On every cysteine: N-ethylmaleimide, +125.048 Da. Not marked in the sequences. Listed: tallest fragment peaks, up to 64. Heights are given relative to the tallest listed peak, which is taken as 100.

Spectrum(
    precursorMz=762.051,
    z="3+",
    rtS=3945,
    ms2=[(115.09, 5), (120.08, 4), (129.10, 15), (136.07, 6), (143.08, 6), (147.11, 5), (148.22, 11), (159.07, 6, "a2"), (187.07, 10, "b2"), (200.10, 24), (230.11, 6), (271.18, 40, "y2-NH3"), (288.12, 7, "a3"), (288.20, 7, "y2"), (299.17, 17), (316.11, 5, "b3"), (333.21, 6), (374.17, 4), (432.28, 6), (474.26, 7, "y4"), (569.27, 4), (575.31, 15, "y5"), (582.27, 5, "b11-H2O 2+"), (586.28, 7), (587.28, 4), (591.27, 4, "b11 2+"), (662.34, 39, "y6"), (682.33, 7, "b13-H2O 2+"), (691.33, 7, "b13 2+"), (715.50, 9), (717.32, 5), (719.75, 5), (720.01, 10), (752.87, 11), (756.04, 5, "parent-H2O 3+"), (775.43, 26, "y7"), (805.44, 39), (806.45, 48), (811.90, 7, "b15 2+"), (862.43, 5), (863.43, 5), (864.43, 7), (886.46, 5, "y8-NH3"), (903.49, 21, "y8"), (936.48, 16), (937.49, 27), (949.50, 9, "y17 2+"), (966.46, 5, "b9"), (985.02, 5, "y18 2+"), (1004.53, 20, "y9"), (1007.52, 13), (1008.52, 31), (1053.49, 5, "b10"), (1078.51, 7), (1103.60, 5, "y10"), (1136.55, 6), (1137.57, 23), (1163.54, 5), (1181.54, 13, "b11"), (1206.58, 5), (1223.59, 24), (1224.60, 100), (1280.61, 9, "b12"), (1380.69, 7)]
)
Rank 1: GEEASIEHLSQVTQLSTGEIR - confident, 99%
Formula: C95H158N28O37; Monoisotopic mass: 2283.1343 Da; Share of listed intensity explained: 35%; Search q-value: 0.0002; Neutral mass: 2283.131 Da
Looks chimeric with: AAGVSEAMPFEVSVK, charge 2, m/z 761.38; its peaks: 143.08 b2, 147.11 y1, 200.10 b3, 299.17 b4, 333.21 y3, 432.28 y4, 586.28 b7, 717.32 b8, 805.44 y7, 936.48 y8, 1007.52 y9, 1223.59 y11

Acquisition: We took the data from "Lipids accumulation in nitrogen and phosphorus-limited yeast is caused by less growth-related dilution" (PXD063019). Species listed for the study: Yarrowia lipolytica and Rhodotorula toruloides. Recorded for this sample: strain: IFO0880; material: cells; method: label-free data-dependent acquisition, Orbitrap Fusion Lumos. enzyme=trypsin. The peptide ions were fragmented by HCD.